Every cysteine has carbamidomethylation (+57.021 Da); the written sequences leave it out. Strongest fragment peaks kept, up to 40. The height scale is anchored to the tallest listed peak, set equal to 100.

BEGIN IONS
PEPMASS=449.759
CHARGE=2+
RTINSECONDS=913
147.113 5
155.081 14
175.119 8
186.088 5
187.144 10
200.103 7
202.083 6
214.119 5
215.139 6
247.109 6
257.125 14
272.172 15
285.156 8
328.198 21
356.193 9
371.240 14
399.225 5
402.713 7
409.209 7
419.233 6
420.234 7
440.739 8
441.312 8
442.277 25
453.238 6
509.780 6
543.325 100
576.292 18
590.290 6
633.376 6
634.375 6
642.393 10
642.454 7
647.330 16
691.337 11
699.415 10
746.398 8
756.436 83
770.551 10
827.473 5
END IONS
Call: AAGGVTAVPR (secure, 99%)
Formula: C38H67N13O12; Theoretical neutral mass: 897.5032 Da; Bond coverage: 9 of 9; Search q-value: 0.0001; Observed mass: 897.503 Da; Residues the ladder does not order: none
Peaks accounted for: y1 = 175.119, y2 = 272.172, y3 = 371.240, y4 = 442.277, y5 = 543.325, y6 = 642.393, y7 = 699.415, y8 = 756.436, y9 = 827.473, b3 = 200.103, b4 = 257.125, b5 = 356.193, a5 = 328.198, internal-AGG = 186.088, internal-GGV = 214.119, internal-AGGV = 285.156

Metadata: The material is from Toxoplasma gondii ME49. Recorded for this sample: extract: streptavidin enrichment of biotinylated proteins, in-gel tryptic digest. Digestion of the proteins employed trypsin.